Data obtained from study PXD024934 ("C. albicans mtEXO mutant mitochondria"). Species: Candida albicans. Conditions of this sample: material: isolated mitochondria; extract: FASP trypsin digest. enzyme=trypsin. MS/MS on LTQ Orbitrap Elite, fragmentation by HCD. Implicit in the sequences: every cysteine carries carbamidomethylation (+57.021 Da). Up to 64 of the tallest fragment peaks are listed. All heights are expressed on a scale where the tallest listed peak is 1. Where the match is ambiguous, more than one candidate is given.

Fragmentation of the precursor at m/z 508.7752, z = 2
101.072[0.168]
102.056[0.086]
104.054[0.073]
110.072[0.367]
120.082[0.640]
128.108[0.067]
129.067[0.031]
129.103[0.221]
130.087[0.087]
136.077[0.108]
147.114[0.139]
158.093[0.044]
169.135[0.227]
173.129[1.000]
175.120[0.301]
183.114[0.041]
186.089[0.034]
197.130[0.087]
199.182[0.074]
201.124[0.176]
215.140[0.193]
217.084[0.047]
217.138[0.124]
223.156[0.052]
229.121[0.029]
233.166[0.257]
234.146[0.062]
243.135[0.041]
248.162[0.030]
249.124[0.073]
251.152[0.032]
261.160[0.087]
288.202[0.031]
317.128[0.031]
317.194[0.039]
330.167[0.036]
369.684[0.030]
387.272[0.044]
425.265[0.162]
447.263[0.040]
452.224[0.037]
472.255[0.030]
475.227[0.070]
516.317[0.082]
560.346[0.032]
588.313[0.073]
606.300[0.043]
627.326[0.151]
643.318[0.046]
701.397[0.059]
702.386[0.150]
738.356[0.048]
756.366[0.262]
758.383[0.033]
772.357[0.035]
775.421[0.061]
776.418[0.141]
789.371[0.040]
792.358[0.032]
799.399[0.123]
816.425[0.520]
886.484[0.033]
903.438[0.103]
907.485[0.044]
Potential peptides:
- TVNGEELVR [99%]
Theoretical neutral mass: 1015.5298 Da
Precursor error: +5.9 ppm
Explained intensity: 34%
Protein: Mitochondrial aspartate-glutamate transporter AGC1 (AGC1, Q5AL11)
Location: 172-180
Neutral mass: 1015.536 Da
Residues whose order the peaks leave open: T1-V2, G4-E5, L7-V8
Identified fragments: 175.12 = y1, 387.27 = y3, 516.32 = y4, 702.39 = y6, 816.43 = y7, 201.12 = b2, 158.09 = y1-NH3, 799.40 = y7-NH3, 183.11 = b2-H2O, 173.13 = a2, 102.06 = imm(E)